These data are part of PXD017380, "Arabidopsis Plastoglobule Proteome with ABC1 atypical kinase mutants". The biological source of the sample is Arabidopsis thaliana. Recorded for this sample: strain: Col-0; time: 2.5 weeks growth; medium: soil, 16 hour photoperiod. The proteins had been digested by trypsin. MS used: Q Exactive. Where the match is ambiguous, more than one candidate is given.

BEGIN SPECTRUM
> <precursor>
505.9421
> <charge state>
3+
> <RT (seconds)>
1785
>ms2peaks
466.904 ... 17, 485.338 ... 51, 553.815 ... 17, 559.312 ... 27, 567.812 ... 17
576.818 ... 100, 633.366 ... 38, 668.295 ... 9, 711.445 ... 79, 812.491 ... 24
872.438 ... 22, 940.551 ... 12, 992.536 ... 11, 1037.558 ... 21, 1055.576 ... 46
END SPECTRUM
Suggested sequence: SYLPS[+27.9949]QTPEPLKK
Probability: 90%
Close rivals: -
Elemental formula: C69H110N16O22
Error: +4.2 ppm
Intensity explained: 70%
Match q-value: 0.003
Precursor neutral mass: 1514.804 Da
Order not shown by the fragments: S1-Y2, P8-K13
Labelled peaks:
mz,ion
567.812,y10-H2O^2
576.818,y10^2
633.366,y11^2
668.295,PS[+27.9949]QTPE internal
711.445,y6
812.491,y7
940.551,y8
1037.558,y9-H2O
1055.576,y9